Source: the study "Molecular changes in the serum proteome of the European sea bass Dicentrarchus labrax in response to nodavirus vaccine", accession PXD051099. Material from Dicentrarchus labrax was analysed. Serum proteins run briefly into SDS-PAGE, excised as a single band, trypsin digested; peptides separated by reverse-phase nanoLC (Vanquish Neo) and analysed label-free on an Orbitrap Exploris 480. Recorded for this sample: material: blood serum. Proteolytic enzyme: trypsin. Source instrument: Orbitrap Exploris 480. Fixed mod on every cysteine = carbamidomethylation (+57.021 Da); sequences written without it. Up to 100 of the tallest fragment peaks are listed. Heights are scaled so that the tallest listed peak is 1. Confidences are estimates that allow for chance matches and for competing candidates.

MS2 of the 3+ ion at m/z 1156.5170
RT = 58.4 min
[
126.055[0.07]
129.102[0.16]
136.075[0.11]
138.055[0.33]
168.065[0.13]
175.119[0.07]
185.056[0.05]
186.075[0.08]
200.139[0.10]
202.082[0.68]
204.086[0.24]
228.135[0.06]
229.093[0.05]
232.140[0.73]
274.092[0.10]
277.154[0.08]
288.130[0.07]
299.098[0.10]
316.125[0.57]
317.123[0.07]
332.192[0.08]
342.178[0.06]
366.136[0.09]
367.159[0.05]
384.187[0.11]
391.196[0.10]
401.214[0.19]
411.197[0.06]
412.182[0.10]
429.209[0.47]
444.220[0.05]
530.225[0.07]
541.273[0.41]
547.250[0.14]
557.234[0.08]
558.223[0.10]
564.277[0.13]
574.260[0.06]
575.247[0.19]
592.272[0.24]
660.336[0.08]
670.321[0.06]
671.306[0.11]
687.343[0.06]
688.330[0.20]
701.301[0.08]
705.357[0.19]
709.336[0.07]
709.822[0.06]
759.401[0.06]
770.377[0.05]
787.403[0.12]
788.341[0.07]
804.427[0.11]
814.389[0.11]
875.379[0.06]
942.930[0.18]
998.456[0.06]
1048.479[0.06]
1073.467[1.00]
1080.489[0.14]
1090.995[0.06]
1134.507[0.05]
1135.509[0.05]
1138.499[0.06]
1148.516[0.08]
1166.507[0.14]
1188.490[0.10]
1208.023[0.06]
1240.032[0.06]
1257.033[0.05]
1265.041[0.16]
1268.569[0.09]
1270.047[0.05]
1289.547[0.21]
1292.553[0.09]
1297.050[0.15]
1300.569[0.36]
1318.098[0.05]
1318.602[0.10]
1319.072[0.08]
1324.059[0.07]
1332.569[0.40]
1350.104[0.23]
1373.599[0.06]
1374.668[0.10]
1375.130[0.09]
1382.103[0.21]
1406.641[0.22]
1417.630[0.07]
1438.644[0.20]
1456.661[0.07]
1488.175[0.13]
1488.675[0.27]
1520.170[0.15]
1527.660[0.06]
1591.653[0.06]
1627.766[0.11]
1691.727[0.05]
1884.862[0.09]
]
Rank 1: SNNLYLVANM(ox)GDM(ox)QPCPLKTDPTSSCPPDGR
Estimated confidence: firm, 99%
PTMs: oxidation on M10 and oxidation on M13
Calculated monoisotopic mass: 3466.5262 Da
Precursor mass error: +0.9 ppm
Bond coverage: 23 of 30
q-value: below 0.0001
Peak identities: 175.12 y1, 232.14 y2, 444.22 y4, 541.27 y5, 701.30 y6, 788.34 y7, 875.38 y8, 1073.47 y10, 1188.49 y11, 1289.55 y12, 1417.63 y13, 1627.77 y15, 814.39 y15(2+), 1884.86 y17, 942.93 y17(2+), 1080.49 y19(2+), 1166.51 y21(2+), 1240.03 y22(2+), 1297.05 y23(2+), 1332.57 y24(2+), 1382.10 y25(2+), 1438.64 y26(2+), 1520.17 y27(2+), 202.08 b2, 316.13 b3, 429.21 b4, 592.27 b5, 705.36 b6, 804.43 b7, 998.46 y18-NH3(2+), 1048.48 y19-CH4SO(2+), 1134.51 y21-CH4SO(2+), 1208.02 y22-CH4SO(2+), 1265.04 y23-CH4SO(2+), 1300.57 y24-CH4SO(2+), 1324.06 y24-NH3(2+), 1350.10 y25-CH4SO(2+), 1373.60 y25-NH3(2+), 1406.64 y26-CH4SO(2+), 1488.18 y27-CH4SO(2+), 185.06 b2-NH3, 299.10 b3-NH3, 411.20 b4-H2O, 412.18 b4-NH3, 574.26 b5-H2O, 575.25 b5-NH3, 687.34 b6-H2O, 688.33 b6-NH3, 787.40 b7-NH3, 1375.13 b25-H2O(2+), 288.13 a3, 401.21 a4, 564.28 a5, 200.14 int. NL-CO, 228.14 int. NL, 229.09 int. NN, 277.15 int. LY, 342.18 int. NNL, 367.16 int. PPDG, 391.20 int. NLY, 136.08 immonium Y, 1488.68 y27-CH4SO(2+) M+1